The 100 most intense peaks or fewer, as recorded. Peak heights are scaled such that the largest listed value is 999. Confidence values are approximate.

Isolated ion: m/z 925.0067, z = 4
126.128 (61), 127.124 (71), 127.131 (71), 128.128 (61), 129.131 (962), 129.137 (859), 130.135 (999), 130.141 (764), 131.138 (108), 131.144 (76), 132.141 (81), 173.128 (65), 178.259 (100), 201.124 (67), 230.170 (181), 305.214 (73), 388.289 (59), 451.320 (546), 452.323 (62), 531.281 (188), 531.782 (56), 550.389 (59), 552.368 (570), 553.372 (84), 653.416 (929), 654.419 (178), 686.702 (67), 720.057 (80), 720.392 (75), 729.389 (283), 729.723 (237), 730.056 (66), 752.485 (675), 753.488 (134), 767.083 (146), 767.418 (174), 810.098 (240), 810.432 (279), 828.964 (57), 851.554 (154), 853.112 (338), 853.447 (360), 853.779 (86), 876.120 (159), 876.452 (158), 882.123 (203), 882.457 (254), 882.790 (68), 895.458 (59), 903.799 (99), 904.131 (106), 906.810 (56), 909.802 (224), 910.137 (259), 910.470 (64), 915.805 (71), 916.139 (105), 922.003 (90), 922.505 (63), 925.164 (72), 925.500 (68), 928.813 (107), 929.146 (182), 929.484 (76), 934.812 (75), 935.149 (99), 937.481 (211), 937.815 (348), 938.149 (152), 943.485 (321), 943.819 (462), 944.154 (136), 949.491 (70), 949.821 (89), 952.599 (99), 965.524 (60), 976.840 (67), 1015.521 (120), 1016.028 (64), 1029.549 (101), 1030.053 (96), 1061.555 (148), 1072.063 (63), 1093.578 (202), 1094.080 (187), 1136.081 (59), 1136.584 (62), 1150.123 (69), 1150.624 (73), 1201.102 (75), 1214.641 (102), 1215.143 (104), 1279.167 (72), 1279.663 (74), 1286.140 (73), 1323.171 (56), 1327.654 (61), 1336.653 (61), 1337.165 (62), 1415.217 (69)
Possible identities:
  [+304.2071]-NREELDK[+304.2071]YWSQQIEESTTVVTTK[+304.2071] (prob. 99%)
Modifications: a TMTpro tag on the N-terminus, a TMTpro tag on K7 and a TMTpro tag on K23
Elemental formula: C144[13C]21H265N35[15N]6O53
Monoisotopic mass: 3695.9828 Da
Precursor mass error: +4.0 ppm
Intensity explained: 72%
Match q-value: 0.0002
Protein's organism: Mus musculus
Residues the ladder does not order: N1-D6, K7-Y8
Peaks accounted for:
126.128  tag reporter
127.124  tag reporter
127.131  tag reporter
128.128  tag reporter
129.131  tag reporter
129.137  tag reporter
130.135  tag reporter
130.141  tag reporter
131.138  tag reporter
131.144  tag reporter
132.141  tag reporter
173.128  int TV-28
201.124  int TV
305.214  intact tag
451.320  y1
452.323  y1 isotope
531.281  b6^2+
531.782  b6^2+ isotope
552.368  y2
553.372  y2 isotope
653.416  y3
654.419  y3 isotope
686.702  b11^3+
729.389  b12^3+
729.723  b12^3+ isotope
730.056  b12^3+ 2nd isotope
752.485  y4
753.488  y4 isotope
767.083  b13^3+
767.418  b13^3+ isotope
810.098  b14^3+
810.432  b14^3+ isotope
828.964  b8^2+
851.554  y5
853.112  b15^3+
853.447  b15^3+ isotope
853.779  b15^3+ 2nd isotope
882.123  b16^3+
882.457  b16^3+ isotope
882.790  b16^3+ 2nd isotope
915.805  b17^3+
916.139  b17^3+ isotope
922.003  b9^2+
922.505  b9^2+ isotope
949.491  b18^3+
949.821  b18^3+ isotope
952.599  y6
965.524  b10^2+
1029.549  b11^2+
1030.053  b11^2+ isotope
1061.555  b6
1093.578  b12^2+
1094.080  b12^2+ isotope
1150.123  b13^2+
1150.624  b13^2+ isotope
1214.641  b14^2+
1215.143  b14^2+ isotope
1279.167  b15^2+
1279.663  b15^2+ isotope

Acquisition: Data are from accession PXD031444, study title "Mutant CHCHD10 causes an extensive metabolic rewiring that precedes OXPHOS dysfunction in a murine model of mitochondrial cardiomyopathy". The sample was obtained from Mus musculus. The sample: material: heart. Protease: trypsin. Spectra were acquired by HCD fragmentation; the instrument was Orbitrap Fusion Lumos.